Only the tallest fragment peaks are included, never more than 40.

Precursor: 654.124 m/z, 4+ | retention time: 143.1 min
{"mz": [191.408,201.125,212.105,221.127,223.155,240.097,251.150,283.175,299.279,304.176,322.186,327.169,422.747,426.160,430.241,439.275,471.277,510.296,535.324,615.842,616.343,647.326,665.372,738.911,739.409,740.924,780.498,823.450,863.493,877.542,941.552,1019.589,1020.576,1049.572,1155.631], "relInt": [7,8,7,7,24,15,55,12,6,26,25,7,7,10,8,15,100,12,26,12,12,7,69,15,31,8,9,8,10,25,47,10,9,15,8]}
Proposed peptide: HLAPPGLHPVPGGVFPVPPAAVVLM(ox)K (prob. 90%)
Modifications: oxidation on M25
Calculated monoisotopic mass: 2612.4665 Da
Explained intensity: 73%
Backbone bonds with an ion: 9 of 25
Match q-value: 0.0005
Precursor neutral mass: 2612.467 Da
Order taken from the database: H1-L2, P4-H8, P9-V10, P11-G13, P16-V17, P19-K26
Ions assigned: 471.28 y9++, 665.37 b14++, 251.15 b2, 941.55 y9, 304.18 b3-H2O, 535.32 PPAAVV internal, 322.19 b3, 223.16 a2, 439.28 y9-CH4SO++, 738.91 b15++, 510.30 b10++, 616.34 b13++ isotope, 615.84 b13++, 1019.59 b10, 780.50 y8-CH4SO, 823.45 b8, 1155.63 b12-H2O, 740.92 y15-NH3++, 422.75 y8++

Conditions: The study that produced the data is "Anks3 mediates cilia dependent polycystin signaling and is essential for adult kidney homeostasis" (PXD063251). Sample: Mus musculus. Experimental condition: strain: Pkd1 flox/flox; Pax8rtTA; TetOCre; material: primary kidney cell culture; extract: anti-Anks3 immunoprecipitate, 75 kDa gel band. For digestion, trypsin was used. Analysis was carried out on Q Exactive Plus.